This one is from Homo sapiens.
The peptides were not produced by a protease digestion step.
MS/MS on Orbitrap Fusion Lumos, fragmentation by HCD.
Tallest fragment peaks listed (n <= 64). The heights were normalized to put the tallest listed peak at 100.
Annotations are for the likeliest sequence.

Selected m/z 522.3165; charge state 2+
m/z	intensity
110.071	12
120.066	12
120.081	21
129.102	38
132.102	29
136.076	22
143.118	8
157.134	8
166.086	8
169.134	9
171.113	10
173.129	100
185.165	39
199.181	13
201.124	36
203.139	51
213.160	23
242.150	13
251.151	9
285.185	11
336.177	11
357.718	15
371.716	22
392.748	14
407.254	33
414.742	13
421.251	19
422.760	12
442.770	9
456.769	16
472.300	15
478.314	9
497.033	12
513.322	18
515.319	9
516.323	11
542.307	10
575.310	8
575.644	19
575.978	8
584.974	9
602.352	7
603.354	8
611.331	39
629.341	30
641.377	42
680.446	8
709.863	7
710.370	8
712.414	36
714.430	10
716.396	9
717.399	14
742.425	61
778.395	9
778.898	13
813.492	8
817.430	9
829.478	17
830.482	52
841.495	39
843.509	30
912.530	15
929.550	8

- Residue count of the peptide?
  9 residues.

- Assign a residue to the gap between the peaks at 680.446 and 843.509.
  Gap of 163.063 observed, consistent with residue mass 163.063 for tyrosine (Y).

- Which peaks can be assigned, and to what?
  132.102 y1+, 203.139 y2+, 680.446 y6+, 843.509 y7+, 201.124 b2+, 629.341 b5+, 742.425 b6+, 371.716 b6++, 841.495 b7+, 421.251 b7++, 912.530 b8+, 456.769 b8++, 611.331 b5-H2O+, 173.129 a2+, 714.430 a6+, 143.118 internal-VA-CO, 171.113 internal-VA, 185.165 internal-LV-CO, 213.160 internal-LV, 251.151 internal-HL, 478.314 internal-KHLV, 542.307 internal-LYKH, 110.071 Imm-H, 136.076 Imm-Y

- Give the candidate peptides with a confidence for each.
  SLYKHLVAL, probability 0.99

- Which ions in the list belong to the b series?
  b2, b5, b6, b7 and b8.

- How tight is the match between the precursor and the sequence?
  Theoretical m/z 522.3160; mass error +0.9 ppm.